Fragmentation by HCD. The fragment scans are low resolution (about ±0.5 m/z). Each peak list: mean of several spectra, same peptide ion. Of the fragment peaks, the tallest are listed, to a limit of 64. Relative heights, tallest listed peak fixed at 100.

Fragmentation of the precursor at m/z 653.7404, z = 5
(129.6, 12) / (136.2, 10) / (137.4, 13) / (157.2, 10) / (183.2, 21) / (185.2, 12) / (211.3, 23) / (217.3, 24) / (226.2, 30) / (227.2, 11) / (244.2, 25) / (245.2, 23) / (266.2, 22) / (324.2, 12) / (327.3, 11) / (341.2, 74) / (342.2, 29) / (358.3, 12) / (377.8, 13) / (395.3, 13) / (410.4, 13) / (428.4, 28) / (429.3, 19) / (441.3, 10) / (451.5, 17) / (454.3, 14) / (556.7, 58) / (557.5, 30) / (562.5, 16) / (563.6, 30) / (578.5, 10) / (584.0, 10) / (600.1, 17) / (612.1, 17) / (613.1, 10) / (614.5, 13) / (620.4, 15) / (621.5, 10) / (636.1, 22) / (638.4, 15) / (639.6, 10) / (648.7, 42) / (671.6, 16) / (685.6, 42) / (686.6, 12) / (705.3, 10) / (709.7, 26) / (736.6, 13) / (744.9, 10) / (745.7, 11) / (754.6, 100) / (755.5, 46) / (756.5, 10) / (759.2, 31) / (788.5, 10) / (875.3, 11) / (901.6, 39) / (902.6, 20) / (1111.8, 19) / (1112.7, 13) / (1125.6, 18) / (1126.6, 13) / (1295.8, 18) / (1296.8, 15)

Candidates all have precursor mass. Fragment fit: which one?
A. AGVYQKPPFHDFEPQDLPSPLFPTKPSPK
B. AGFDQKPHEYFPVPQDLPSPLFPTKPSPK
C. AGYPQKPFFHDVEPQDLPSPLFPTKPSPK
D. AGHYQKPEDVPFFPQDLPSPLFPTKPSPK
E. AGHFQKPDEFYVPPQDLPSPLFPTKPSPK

(D)
Per candidate, the matched b and y ions number 20 for A, 20 for B, 17 for C, 23 for D and 19 for E.

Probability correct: 0.99
Identified fragments: 136.2 (imm Y), 244.2 (y2), 266.2 (b3), 410.4 (y4-H2O), 428.4 (y4), 451.5 (y8²⁺), 556.7 (y10²⁺ or y5), 563.6 (b10²⁺), 584.0 (y16³⁺), 600.1 (y11²⁺), 612.1 (b11²⁺), 648.7 (y12²⁺), 685.6 (b12²⁺), 736.6 (y7-H2O), 754.6 (y7), 755.5 (y7 iso1), 759.2 (b13²⁺), 875.3 (y16²⁺), 901.6 (y8), 902.6 (y8 iso1), 1111.8 (y10), 1112.7 (y10 iso1), 1125.6 (b10), 1126.6 (b10 iso1), 1295.8 (y12 or b23-H2O²⁺)